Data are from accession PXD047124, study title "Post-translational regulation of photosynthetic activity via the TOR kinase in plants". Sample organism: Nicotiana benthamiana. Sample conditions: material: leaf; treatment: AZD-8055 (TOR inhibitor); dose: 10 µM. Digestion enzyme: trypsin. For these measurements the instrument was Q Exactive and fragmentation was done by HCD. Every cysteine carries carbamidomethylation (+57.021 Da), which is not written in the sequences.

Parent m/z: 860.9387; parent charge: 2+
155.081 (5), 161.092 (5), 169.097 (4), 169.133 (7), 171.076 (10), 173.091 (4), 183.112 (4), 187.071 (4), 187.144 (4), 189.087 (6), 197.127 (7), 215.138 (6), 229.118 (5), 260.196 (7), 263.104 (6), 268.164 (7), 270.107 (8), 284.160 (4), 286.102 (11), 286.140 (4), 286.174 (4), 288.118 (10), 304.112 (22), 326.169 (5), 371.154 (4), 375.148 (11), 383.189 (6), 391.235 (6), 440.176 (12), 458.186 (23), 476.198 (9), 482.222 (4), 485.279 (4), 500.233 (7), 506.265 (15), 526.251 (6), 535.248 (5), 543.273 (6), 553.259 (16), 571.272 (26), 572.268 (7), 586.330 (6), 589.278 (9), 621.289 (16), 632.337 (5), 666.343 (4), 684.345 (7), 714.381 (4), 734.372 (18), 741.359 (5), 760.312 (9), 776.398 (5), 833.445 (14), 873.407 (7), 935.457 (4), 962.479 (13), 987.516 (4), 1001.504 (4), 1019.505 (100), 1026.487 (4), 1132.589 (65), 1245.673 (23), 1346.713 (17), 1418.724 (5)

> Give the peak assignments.
260.196 is y2, 391.235 is y3, 506.265 is y4, 621.289 is y5, 734.372 is y6, 833.445 is y7, 962.479 is y8, 1019.505 is y9, 1132.589 is y10, 1245.673 is y11, 1346.713 is y12, 189.087 is b2, 304.112 is b3, 375.148 is b4, 476.198 is b5, 589.278 is b6, 987.516 is b10, 1001.504 is y9-H2O, 171.076 is b2-H2O, 286.102 is b3-H2O, 458.186 is b5-H2O, 571.272 is b6-H2O, 684.345 is b7-H2O, 161.092 is a2, 155.081 is internal AT-H2O, 173.091 is internal AT, 187.071 is internal DA, 187.144 is internal TL-CO, 197.127 is internal TL-H2O, 215.138 is internal TL, 229.118 is internal EV, 268.164 is internal ATL-H2O, 270.107 is internal TDA-H2O, 286.140 is internal GEV, 286.174 is internal ATL, 288.118 is internal TDA

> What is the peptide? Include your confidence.
1. STDATLLGEVLDDMIK (confident)